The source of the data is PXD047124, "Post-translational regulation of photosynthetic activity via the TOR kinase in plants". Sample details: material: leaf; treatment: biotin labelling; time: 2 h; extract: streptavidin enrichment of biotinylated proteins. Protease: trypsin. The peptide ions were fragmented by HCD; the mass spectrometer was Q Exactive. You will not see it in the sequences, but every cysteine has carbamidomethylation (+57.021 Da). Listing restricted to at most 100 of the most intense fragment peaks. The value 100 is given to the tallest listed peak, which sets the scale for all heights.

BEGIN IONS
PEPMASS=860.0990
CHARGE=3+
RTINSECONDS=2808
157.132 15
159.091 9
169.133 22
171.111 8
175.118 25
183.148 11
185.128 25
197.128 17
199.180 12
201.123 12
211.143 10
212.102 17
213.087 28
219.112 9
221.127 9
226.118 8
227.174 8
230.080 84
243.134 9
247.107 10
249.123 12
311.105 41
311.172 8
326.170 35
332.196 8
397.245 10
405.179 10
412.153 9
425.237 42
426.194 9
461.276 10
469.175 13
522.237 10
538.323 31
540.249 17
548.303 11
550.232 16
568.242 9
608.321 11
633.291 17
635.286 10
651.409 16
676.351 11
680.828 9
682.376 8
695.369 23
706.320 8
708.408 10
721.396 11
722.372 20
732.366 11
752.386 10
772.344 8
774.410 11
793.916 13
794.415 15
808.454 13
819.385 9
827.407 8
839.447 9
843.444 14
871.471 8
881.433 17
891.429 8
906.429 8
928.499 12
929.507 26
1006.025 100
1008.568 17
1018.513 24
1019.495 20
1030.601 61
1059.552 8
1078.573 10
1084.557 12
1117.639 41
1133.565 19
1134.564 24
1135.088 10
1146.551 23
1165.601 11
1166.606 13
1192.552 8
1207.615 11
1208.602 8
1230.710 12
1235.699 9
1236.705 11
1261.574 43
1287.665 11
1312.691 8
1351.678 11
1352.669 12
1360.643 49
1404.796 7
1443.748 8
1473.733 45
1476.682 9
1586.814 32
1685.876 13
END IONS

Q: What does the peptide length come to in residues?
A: It contains 22 residues.

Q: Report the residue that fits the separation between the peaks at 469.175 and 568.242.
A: Difference 99.067, in line with valine (V) (residue mass 99.068).

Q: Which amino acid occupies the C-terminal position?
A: Arginine (R).

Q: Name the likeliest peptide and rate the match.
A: YM(ox)TGVPDIVIIVDQHEEYTALR
Conf.: firm, 99%
Could also be: none

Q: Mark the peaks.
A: 175.118 -> y1, 247.107 -> b2-64, 311.105 -> b2, 326.170 -> PDI internal, 405.179 -> M(ox)TGV internal, 412.153 -> b3, 425.237 -> VPDI internal, 469.175 -> b4, 538.323 -> PDIVI internal, 540.249 -> a5, 550.232 -> b5-18, 568.242 -> b5, 651.409 -> PDIVII internal, 680.828 -> y11^2, 752.386 -> y6, 793.916 -> y13^2, 794.415 -> y13^2 M+1, 843.444 -> y14^2, 881.433 -> y7, 1006.025 -> y17^2, 1146.551 -> y9, 1261.574 -> y10, 1360.643 -> y11, 1473.733 -> y12, 1586.814 -> y13, 1685.876 -> y14

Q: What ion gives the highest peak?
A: The annotation at m/z 1006.025 is y17^2, which stands for the last 17 residues (PDIVIIVDQHEEYTALR), charge 2+.